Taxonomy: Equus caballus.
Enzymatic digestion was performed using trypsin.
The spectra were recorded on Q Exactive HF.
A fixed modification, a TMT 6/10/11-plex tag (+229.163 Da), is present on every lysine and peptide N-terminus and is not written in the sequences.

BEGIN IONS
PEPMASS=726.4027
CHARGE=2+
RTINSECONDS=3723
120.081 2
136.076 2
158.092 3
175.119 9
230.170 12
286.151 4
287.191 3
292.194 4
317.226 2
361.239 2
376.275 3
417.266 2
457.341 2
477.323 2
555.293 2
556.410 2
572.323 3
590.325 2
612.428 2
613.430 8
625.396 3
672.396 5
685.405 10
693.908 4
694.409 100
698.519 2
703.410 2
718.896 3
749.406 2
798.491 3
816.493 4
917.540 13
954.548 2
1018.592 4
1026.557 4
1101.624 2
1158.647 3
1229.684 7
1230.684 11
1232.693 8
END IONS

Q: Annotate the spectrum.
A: {"175.12": "y1", "590.33": "y6", "703.41": "y7", "816.49": "y8", "917.54": "y9", "1018.59": "y10", "287.19": "b1", "749.41": "b5", "158.09": "y1-NH3", "286.15": "y3-NH3", "685.41": "y7-H2O", "1101.62": "y11-CH4SO", "572.32": "b4-CH4SO", "798.49": "b6-CH4SO", "694.41": "prec-CH4SO(2+)", "230.17": "intact tag"}

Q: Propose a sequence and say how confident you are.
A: GM[Oxidation]TTLLSSLGAR - 0.99

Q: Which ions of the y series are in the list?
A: y1, y6, y7, y8, y9 and y10.

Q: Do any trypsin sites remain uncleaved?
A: There are none.